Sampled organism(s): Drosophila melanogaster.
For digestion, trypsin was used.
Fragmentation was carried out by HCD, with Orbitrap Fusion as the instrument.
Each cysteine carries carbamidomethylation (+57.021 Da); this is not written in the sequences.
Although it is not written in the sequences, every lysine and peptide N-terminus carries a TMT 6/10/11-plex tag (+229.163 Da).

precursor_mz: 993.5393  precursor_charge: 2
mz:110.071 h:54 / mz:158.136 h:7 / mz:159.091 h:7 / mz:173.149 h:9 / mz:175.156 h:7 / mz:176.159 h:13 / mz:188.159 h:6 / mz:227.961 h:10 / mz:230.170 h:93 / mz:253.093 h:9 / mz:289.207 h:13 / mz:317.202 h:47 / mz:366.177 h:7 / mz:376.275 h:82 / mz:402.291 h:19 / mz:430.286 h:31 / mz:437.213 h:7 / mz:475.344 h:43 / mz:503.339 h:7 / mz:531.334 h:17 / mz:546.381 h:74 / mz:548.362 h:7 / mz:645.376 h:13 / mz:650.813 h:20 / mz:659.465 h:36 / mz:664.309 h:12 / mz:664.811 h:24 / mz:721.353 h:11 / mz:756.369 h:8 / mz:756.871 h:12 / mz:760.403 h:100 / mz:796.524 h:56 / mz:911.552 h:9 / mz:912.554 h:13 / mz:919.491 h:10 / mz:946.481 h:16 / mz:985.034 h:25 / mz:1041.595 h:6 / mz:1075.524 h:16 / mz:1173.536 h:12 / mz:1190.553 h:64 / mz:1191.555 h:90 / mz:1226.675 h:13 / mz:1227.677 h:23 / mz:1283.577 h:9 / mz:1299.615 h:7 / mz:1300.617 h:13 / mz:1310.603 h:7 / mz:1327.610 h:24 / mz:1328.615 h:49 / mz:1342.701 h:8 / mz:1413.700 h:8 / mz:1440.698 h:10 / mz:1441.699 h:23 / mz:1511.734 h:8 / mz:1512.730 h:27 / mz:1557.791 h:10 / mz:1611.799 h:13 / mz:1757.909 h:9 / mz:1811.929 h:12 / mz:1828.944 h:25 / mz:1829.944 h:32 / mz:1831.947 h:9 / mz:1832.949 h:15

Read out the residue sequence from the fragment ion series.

The precursor has m/z 993.5393 and charge 2+, which gives a neutral mass of 1985.064 Da.

y ions read from the C-terminal end; the starting point is water plus a proton (19.018):
y1 376.275: +357.257 = K(+229.16)
y2 475.344: +99.069 = V
y3 546.381: +71.037 = A
y4 659.465: +113.084 = L/I
y5 796.524: +137.059 = H
y6 911.552: +115.028 = D
y8 1226.675: +315.123 = a gap that fits E + W (order open)
Subtracting the last y ion from MH+: 759.40 = an unread stretch

Reading from the N-terminal end, the b series starts at a proton (1.007):
b1 317.202: +316.195 = S with the terminal +229.16
b2 430.286: +113.084 = L/I
b3 531.334: +101.048 = T
b4 645.376: +114.042 = N
b5 760.403: +115.027 = D
b6 946.481: +186.078 = W
b7 1075.524: +129.043 = E
b8 1190.553: +115.029 = D
b9 1327.610: +137.057 = H
b10 1440.698: +113.088 = L/I
b11 1511.734: +71.036 = A
Delta mass, final b ion to full peptide (MH+ minus water): 456.33 = a gap that fits K(+229.16) + V (order open)

Peptide matched to the spectrum: SLTNDWEDHLAVK, computed mass 1985.062 Da. Telling L from I takes more than these masses.

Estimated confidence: 0.99
Annotated peaks:
mz,ion
110.071,immonium H
159.091,immonium W
230.170,intact tag
253.093,int DH
289.207,a1
317.202,b1
366.177,int DHL
376.275,y1
402.291,a2
430.286,b2
437.213,int DHLA
475.344,y2
503.339,a3
531.334,b3
546.381,y3
645.376,b4
659.465,y4
664.309,b9²⁺
756.369,b11²⁺
756.871,b11²⁺ isotope
760.403,b5
796.524,y5
911.552,y6
946.481,b6
1075.524,b7
1173.536,b8-NH3
1190.553,b8
1191.555,b8 isotope
1226.675,y8
1299.615,a9
1327.610,b9
1440.698,b10
1511.734,b11